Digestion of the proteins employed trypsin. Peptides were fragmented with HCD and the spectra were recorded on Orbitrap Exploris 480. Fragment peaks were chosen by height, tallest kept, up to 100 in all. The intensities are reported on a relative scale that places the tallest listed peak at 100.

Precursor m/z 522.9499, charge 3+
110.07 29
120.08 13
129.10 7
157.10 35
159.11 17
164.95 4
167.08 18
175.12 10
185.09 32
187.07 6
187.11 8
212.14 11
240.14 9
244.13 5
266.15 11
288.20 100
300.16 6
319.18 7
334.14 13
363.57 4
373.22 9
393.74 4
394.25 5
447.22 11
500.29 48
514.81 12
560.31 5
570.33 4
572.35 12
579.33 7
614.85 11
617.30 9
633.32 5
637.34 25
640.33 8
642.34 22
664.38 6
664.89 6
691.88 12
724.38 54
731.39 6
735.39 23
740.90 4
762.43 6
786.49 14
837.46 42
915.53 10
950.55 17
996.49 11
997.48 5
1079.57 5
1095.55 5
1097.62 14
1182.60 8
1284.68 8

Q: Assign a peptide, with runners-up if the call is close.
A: PSVGEFLLSHPDIR
Reliability: 99%
Also possible: none close

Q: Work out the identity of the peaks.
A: 288.20 is y2 | 724.38 is y6 | 500.29 is y4 | 837.46 is y7 | 157.10 is a2 | 185.09 is b2 | 110.07 is imm H | 637.34 is y5 | 735.39 is y13++ | 642.34 is y11++ | 167.08 is b2-H2O | 950.55 is y8 | 159.11 is int. SV-CO | 1097.62 is y9 | 334.14 is int. GEF | 120.08 is imm F | 691.88 is y12++ | 447.22 is int. GEFL | 266.15 is b3-H2O | 175.12 is y1 | 617.30 is b6 | 187.11 is int. SV | 640.33 is b12++ | 319.18 is y5++ | 187.07 is int. GE | 244.13 is int. SVG

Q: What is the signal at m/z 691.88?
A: For m/z 691.88, the assignment is y12++: the last 12 residues (VGEFLLSHPDIR), charge 2+.

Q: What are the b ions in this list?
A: b2, b6 and b12.

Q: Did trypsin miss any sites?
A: No site was missed.